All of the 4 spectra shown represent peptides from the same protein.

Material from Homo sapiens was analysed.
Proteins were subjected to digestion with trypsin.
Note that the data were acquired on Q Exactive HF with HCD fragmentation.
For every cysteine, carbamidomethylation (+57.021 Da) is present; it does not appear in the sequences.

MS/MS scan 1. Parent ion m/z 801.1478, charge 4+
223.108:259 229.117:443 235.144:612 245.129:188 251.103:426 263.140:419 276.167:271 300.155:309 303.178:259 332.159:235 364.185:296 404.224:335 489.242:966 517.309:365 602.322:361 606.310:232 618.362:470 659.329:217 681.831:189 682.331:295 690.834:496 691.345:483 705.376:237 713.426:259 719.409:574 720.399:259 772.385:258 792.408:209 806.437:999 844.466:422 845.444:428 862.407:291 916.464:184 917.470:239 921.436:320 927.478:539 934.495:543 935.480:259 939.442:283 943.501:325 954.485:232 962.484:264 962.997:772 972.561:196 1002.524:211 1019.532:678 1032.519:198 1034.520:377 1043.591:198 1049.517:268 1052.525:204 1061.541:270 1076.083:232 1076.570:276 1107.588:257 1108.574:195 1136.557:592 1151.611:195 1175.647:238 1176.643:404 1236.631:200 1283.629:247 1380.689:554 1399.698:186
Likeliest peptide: YVTEIVM[Oxidation]SIVTTFFSSPFSDQSTTLQTR - almost certain
Fragment assignments: 235.144: a2; 245.129: b2-H2O; 263.140: b2; 276.167: y2; 332.159: int SPF; 364.185: b3; 404.224: y3; 517.309: y4; 606.310: b5; 618.362: y5; 681.831: y12-H2O 2+; 682.331: y12-NH3 2+; 690.834: y12 2+; 705.376: b6; 719.409: y6; 806.437: y7; 917.470: y8-NH3; 921.436: b8-H2O; 934.495: y8; 939.442: b8; 1034.520: b9-H2O; 1049.517: y9; 1052.525: b9; 1136.557: y10; 1151.611: b10; 1283.629: y11; 1380.689: y12

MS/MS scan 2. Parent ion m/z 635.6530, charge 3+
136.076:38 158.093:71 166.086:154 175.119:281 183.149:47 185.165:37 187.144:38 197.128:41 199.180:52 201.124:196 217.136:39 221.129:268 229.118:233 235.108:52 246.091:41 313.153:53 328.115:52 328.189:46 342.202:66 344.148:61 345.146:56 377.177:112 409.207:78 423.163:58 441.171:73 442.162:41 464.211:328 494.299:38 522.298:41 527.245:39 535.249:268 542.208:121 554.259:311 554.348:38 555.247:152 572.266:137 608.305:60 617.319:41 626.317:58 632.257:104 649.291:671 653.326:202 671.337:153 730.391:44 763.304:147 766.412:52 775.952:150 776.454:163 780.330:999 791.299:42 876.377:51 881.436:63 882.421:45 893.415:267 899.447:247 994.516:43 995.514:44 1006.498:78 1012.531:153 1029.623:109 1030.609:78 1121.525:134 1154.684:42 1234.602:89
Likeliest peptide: EGASNLVIDLIMNASSDR - almost certain
Fragment assignments: 158.093: y1-NH3; 175.119: y1; 201.124: int ID-CO; 229.118: int ID; 246.091: int MN; 328.189: int VID; 342.202: int IDL; 377.177: y3; 441.171: b5-H2O; 442.162: b5-NH3; 464.211: y4; 535.249: y5; 554.259: b6-H2O; 572.266: b6; 649.291: y6; 653.326: b7-H2O; 671.337: b7; 763.304: y7-NH3; 766.412: b8-H2O; 780.330: y7; 881.436: b9-H2O; 882.421: b9-NH3; 893.415: y8; 899.447: b9; 994.516: b10-H2O; 995.514: b10-NH3; 1006.498: y9; 1012.531: b10; 1121.525: y10; 1234.602: y11

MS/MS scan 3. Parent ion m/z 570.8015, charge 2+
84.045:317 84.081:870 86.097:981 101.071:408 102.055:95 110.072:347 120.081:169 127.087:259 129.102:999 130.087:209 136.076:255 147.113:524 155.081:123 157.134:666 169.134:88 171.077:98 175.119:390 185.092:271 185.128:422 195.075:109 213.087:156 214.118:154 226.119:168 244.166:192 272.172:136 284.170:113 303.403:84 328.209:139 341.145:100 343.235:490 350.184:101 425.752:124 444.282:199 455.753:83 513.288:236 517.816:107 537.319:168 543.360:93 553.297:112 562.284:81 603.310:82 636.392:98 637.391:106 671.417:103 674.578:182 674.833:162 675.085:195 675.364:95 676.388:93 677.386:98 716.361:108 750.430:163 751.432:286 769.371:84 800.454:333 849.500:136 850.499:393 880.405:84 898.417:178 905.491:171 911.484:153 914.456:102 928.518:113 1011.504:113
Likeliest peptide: DPQEQVTPVK - almost certain
Fragment assignments: 84.045: Imm-E-H2O; 84.081: Imm-K-NH3; 101.071: Imm-Q; 102.055: Imm-E; 129.102: y1-H2O; 130.087: y1-NH3; 147.113: y1; 185.092: a2; 195.075: b2-H2O; 213.087: b2; 341.145: b3; 343.235: y3; 444.282: y4; 455.753: y8-H2O 2+; 513.288: y9 2+; 543.360: y5; 562.284: precursor-NH3 2+; 671.417: y6; 800.454: y7; 911.484: y8-NH3; 928.518: y8

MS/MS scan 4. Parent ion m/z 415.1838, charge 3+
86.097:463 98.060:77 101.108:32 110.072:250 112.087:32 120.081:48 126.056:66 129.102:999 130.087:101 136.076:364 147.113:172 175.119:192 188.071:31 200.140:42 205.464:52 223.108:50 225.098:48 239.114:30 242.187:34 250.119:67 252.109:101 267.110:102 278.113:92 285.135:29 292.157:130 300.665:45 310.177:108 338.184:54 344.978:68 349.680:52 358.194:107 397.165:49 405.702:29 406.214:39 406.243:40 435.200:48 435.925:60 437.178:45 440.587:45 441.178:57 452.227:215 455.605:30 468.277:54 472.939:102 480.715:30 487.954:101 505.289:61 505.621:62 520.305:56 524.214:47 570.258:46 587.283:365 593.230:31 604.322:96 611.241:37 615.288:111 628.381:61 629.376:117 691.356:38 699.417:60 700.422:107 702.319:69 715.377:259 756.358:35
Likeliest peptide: HESTSSYNYR - almost certain
Fragment assignments: 110.072: Imm-H; 112.087: Imm-R-NH3; 136.076: Imm-Y; 175.119: y1; 239.114: a2; 267.110: b2; 338.184: y2; 435.200: y3-NH3; 437.178: b4-H2O; 441.178: int YNY; 452.227: y3; 480.715: y8-NH3 2+; 524.214: b5-H2O; 611.241: b6-H2O; 615.288: y4; 702.319: y5

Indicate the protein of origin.
Inositol 1,4,5-trisphosphate-gated calcium channel ITPR1 (ITPR1, Q14643).